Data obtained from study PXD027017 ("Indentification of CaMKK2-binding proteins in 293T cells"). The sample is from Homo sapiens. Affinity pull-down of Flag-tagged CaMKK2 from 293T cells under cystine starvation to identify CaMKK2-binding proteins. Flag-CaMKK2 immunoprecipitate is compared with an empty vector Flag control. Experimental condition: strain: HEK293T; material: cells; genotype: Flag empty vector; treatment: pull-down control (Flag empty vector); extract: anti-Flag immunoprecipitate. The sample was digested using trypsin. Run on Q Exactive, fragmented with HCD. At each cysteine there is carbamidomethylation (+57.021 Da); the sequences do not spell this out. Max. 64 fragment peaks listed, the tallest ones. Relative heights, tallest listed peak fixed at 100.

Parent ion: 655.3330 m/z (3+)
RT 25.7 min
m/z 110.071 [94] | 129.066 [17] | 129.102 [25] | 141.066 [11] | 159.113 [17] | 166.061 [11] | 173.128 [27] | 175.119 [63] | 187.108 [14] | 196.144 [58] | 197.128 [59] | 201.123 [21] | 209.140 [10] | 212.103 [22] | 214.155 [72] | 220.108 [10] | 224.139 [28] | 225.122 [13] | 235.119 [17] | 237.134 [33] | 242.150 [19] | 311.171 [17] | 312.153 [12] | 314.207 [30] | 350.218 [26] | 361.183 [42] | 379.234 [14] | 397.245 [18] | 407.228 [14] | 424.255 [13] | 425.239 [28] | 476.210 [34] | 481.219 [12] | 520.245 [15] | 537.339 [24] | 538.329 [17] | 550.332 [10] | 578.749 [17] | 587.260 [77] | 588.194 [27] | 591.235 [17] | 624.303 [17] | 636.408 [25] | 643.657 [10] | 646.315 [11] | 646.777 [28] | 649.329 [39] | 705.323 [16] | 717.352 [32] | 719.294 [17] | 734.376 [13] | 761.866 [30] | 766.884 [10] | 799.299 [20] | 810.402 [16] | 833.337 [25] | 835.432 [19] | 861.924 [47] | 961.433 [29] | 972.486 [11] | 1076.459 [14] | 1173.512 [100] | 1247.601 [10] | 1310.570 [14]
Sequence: QLSILVHPDKNQDDADR, near certain, 99%
Precursor mass error: +0.6 ppm | Share of listed intensity explained: 67% | Bonds covered: 13 of 16 | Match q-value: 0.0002 | From protein: DnaJ homolog subfamily C member 8 (DNAJC8, O75937) | Location: 79-95 | Organism: Homo sapiens | Measured neutral mass: 1962.977 Da | Stretches of unproven order: Q1-L2, S3-I4, A15-D16
Explained peaks:
Imm-H	110.071
int LS-28	173.128
y1	175.119
int LS	201.123
int VH-28	209.140
a2	214.155
b2-18	224.139
b2-17	225.122
int HP	235.119
int VH	237.134
b2	242.150
b3-18	311.171
b3-17	312.153
int LSI	314.207
int LVH	350.218
y3	361.183
b4-18	424.255
b4-17	425.239
y4	476.210
y8^2	481.219
b5-18	537.339
y10-17^2	578.749
y10^2	587.260
y5	591.235
b6-18	636.408
prec-18^3	649.329
y12^2	705.323
y6	719.294
y13^2	761.866
y7	833.337
y15^2	861.924
y8	961.433
y9	1076.459
y10	1173.512
y11	1310.570